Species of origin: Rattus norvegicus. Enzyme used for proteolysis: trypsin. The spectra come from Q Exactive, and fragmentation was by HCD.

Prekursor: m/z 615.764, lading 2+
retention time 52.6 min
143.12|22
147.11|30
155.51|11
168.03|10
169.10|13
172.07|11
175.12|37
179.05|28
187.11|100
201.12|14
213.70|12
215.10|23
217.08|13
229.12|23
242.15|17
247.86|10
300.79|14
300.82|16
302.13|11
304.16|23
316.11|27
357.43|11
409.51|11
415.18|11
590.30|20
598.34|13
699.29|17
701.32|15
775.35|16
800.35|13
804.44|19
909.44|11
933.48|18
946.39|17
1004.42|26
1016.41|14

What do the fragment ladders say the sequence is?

Neutral mass 1229.513 Da (precursor m/z 615.764, 2+).

y series read C-terminus first; origin at water plus a proton (19.018):
y1 179.05: +160.03 = C(+57.02)
y2 316.11: +137.06 = H
y3 415.18: +99.07 = V
y5 699.29: +284.11 = possibly F + H, or H + M(+15.99) (order not shown)
y6 800.35: +101.06 = T
y8 1016.41: +216.06 = possibly D + T, or E + S (order not shown)
Taking the last y ion from MH+ leaves 214.11 = possibly D + V (order not shown)

b series, N-terminal end first, starting from the mass of a proton (1.007):
b2 215.10: +214.09 = possibly D + V (order not shown)
b3 302.13: +87.03 = S

b 302.13 plus y 800.35 differs from the neutral mass plus two protons by 129.05 = E

Sequence with mass gaps: <gap 214.09>SET<gap 284.11>VHC[Carbamidomethyl].

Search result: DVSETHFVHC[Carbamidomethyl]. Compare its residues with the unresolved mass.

214.09: DV, 214.095 by calculation
284.11: HF, 284.127 by calculation
The peptide's calculated mass is 1229.514 Da.

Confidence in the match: 99%
Ion assignments: 187.11 a2; 179.05 y1; 316.11 y2; 215.10 b2; 699.29 y5; 1016.41 y8; 800.35 y6; 302.13 b3; 415.18 y3